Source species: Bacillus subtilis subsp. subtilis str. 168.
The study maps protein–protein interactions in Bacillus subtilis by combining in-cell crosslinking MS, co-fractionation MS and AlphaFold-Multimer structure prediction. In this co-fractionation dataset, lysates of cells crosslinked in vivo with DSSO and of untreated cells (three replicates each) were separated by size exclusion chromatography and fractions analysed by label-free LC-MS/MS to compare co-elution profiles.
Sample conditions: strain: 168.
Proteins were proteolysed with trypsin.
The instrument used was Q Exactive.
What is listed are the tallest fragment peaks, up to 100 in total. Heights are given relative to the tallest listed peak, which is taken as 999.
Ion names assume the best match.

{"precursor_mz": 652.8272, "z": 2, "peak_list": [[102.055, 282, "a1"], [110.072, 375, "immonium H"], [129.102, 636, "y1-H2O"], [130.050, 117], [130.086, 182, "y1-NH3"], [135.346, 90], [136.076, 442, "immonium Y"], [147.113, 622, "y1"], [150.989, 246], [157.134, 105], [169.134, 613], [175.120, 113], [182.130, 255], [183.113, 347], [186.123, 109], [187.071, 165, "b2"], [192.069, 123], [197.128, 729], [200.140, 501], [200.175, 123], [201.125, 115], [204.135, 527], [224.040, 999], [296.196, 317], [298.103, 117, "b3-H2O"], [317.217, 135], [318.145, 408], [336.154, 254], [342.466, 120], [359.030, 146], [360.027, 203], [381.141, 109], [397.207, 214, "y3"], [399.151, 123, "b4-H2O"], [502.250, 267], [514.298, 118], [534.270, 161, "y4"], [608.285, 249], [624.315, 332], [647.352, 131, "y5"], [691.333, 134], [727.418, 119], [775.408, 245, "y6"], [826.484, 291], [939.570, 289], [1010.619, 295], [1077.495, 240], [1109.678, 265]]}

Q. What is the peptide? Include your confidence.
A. EGETIQIHSYK
Assignment confidence: 99%

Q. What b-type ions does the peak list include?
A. b2.

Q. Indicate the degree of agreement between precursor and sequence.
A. m/z (calc) = 652.8277; error = -0.8 ppm.

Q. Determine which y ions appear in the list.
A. y1, y3, y4, y5 and y6.

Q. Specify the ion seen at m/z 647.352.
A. The signal at m/z 647.352 corresponds to y5, namely the last 5 residues (IHSYK), charge 1+.